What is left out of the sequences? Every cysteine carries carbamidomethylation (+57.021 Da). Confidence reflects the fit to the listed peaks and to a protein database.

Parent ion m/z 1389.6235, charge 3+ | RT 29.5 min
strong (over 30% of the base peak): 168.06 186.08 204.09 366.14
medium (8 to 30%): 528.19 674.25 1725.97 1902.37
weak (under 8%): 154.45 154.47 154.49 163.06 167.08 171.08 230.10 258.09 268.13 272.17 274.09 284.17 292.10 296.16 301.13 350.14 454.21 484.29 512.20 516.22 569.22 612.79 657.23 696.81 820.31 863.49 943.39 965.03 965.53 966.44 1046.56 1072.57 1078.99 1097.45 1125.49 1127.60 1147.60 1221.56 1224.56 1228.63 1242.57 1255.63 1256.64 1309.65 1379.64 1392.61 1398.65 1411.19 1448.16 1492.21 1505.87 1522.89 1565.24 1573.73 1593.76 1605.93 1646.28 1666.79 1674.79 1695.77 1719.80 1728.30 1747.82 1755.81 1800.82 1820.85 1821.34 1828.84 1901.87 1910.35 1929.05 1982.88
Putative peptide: not identified

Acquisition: The protease here was trypsin. Ions fragmented via HCD.